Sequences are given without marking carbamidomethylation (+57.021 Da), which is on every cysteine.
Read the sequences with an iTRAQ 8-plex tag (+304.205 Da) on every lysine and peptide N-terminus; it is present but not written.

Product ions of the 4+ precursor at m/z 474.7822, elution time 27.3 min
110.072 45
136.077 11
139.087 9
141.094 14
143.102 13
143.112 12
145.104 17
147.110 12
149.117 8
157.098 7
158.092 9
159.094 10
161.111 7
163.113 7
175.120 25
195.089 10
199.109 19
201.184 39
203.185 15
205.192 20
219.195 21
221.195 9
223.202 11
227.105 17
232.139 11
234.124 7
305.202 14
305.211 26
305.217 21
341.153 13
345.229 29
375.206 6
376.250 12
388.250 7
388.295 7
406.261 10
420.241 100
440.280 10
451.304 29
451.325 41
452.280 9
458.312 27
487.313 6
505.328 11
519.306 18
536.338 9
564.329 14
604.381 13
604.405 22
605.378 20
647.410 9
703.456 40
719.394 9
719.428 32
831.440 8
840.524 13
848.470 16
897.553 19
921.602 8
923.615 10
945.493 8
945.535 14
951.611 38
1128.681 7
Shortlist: {"DVKPENFLIGR": "almost certain"}
Modifications: only the fixed ones
Elemental formula: C72[13C]14H142N22[15N]2O23
Calculated monoisotopic mass: 1895.1090 Da
Precursor mass error: -4.9 ppm
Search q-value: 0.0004
What each peak is:
110.072 45 unknown
136.077 11 unknown
139.087 9 unknown
141.094 14 unknown
143.102 13 unknown
143.112 12 unknown
145.104 17 unknown
147.110 12 unknown
149.117 8 unknown
157.098 7 unknown
158.092 9 y1-NH3
159.094 10 unknown
161.111 7 unknown
163.113 7 unknown
175.120 25 y1
195.089 10 unknown
199.109 19 unknown
201.184 39 unknown
203.185 15 unknown
205.192 20 unknown
219.195 21 unknown
221.195 9 unknown
223.202 11 unknown
227.105 17 unknown
232.139 11 y2
234.124 7 unknown
305.202 14 unknown
305.211 26 unknown
305.217 21 cleaved tag
341.153 13 unknown
345.229 29 y3
375.206 6 int(NFL)
376.250 12 unknown
388.250 7 unknown
388.295 7 unknown
406.261 10 unknown
420.241 100 b1
440.280 10 unknown
451.304 29 unknown
451.325 41 unknown
452.280 9 unknown
458.312 27 y4
487.313 6 unknown
505.328 11 unknown
519.306 18 b2
536.338 9 unknown
564.329 14 unknown
604.381 13 unknown
604.405 22 unknown
605.378 20 y5
647.410 9 unknown
703.456 40 unknown
719.394 9 unknown
719.428 32 y6
831.440 8 y7-NH3
840.524 13 unknown
848.470 16 y7
897.553 19 unknown
921.602 8 unknown
923.615 10 a3
945.493 8 unknown
945.535 14 unknown
951.611 38 b3
1128.681 7 unknown

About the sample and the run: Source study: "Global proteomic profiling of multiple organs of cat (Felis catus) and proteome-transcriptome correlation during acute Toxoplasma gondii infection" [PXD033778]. The sample was prepared from Felis catus. Sample details: time: 7 days post-infection. The protease used was trypsin. These spectra were measured on TripleTOF 5600.